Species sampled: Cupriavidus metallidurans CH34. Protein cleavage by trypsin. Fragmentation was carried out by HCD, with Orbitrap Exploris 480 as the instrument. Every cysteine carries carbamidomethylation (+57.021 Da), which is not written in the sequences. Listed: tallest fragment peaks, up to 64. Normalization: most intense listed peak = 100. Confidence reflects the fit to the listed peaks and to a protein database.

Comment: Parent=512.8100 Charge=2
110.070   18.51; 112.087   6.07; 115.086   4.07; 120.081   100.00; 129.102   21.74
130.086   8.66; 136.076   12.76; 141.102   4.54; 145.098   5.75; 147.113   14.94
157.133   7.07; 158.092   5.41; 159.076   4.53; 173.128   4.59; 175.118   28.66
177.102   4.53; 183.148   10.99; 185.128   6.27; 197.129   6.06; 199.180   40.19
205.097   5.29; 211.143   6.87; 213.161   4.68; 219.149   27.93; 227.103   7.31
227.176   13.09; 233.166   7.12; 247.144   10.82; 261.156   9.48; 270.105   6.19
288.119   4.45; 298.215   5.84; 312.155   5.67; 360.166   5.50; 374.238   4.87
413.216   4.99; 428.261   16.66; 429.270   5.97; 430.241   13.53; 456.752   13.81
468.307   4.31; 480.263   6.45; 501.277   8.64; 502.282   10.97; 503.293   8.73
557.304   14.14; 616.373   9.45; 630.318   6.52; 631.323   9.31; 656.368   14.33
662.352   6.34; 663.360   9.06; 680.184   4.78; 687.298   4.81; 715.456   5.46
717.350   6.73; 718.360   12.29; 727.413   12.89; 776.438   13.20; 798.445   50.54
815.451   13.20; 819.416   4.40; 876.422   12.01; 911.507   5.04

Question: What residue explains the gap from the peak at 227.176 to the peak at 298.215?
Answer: The spacing comes out at 71.039. That corresponds to alanine (A), residue mass 71.037.

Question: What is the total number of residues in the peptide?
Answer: It contains 10 residues.

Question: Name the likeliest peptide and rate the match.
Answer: LLAAVEGPVR
Confidence: 0.99

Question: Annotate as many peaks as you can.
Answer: 175.118 y1 +R | 428.261 y4 +GPV | 557.304 y5 +E | 656.368 y6 +V | 727.413 y7 +A | 798.445 y8 +A | 227.176 b2 +LL | 298.215 b3 +A | 158.092 y1-NH3 | 199.180 a2 | 112.087 immonium R-NH3

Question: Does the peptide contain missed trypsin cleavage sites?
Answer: No missed cleavages.